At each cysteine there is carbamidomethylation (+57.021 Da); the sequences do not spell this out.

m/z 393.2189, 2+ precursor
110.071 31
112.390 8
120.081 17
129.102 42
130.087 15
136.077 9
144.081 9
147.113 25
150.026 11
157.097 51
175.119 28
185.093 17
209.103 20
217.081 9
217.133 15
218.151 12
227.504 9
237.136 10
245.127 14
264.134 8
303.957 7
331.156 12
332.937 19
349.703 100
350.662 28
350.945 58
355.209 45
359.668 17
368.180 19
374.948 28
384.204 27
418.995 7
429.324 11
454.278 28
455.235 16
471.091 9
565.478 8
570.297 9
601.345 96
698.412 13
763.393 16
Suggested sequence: SPFVHAK, probability 99%
Modifications: none
Chemical formula: C37H56N10O9
Theoretical neutral mass: 784.4232 Da
Source protein: Small ribosomal subunit protein uS10m (RSM10, Q03201)
Location: 91-97
Species: Saccharomyces cerevisiae
Neutral mass: 784.423 Da
Residues the ladder does not order: none
Peak assignments:
110.071 31 immonium H
112.390 8 unknown
120.081 17 immonium F
129.102 42 y1-H2O
130.087 15 y1-NH3
136.077 9 unknown
144.081 9 unknown
147.113 25 y1
150.026 11 unknown
157.097 51 a2
175.119 28 unknown
185.093 17 b2
209.103 20 internal HA
217.081 9 unknown
217.133 15 internal PF-CO
218.151 12 y2
227.504 9 unknown
237.136 10 internal VH
245.127 14 internal PF
264.134 8 unknown
303.957 7 unknown
331.156 12 unknown
332.937 19 unknown
349.703 100 y6²⁺
350.662 28 unknown
350.945 58 unknown
355.209 45 y3
359.668 17 unknown
368.180 19 unknown
374.948 28 unknown
384.204 27 internal FVH
418.995 7 unknown
429.324 11 unknown
454.278 28 y4
455.235 16 unknown
471.091 9 unknown
565.478 8 unknown
570.297 9 unknown
601.345 96 y5
698.412 13 unknown
763.393 16 unknown

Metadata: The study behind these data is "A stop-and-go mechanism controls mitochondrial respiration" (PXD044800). Sample source (organism): Saccharomyces cerevisiae. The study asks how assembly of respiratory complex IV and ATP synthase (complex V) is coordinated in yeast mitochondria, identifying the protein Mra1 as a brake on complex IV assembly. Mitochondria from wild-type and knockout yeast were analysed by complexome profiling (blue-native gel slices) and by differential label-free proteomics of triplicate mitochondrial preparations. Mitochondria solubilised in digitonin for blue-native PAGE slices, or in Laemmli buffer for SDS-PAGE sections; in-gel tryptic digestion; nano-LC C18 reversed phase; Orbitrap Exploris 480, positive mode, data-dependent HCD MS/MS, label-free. Recorded for this sample: material: mitochondria. Proteins were subjected to digestion with trypsin. Mass spectrometer: Orbitrap Exploris 480.